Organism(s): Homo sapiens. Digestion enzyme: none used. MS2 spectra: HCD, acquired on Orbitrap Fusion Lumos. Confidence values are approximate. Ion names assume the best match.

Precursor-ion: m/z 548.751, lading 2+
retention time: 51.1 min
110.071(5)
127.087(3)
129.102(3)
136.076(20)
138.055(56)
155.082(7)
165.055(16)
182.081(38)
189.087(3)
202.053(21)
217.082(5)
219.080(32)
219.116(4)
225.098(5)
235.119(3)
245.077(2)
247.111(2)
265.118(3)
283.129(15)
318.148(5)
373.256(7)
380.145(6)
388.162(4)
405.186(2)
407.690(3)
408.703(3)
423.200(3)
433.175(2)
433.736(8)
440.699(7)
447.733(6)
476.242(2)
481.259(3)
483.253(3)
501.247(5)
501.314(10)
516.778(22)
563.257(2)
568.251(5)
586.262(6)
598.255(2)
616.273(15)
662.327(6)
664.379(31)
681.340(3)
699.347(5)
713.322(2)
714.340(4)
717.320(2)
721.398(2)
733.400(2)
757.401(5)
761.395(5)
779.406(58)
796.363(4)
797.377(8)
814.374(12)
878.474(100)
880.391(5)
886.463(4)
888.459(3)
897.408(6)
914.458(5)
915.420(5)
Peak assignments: 182.081: y1 +Y, 283.129: y2 +T, 423.200: b4, 586.262: b5 +Y, 699.347: b6 +I, 814.374: b7 +D, 407.690: b7²⁺, 915.420: b8 +T, 265.118: y2-H2O, 380.145: y3-H2O, 880.391: y7-H2O, 440.699: y7-H2O²⁺, 405.186: b4-H2O, 568.251: b5-H2O, 681.340: b6-H2O, 796.363: b7-H2O, 897.408: b8-H2O, 388.162: int(HSY), 501.247: int(HSYI), 713.322: int(PHSYID), 110.071: imm H, 136.076: imm Y
Call: TPHSYIDTY
Probability: 99%
Next best: none
PTMs: none | Molecular formula: C50H69N11O17 | Calculated mass: 1095.4873 Da | Explained intensity: 25% | Bond coverage: 5 of 8 | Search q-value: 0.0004 | Species: Homo sapiens | Order taken from the database: T1-S4
Likely co-fragmented peptide: AM(ox)VDYQRVV/2 at m/z 548.78, with 219.080: b2, 318.148: b3, 373.256: y3, 433.175: b4, 501.314: y4, 664.379: y5, 779.406: y6, 878.474: y7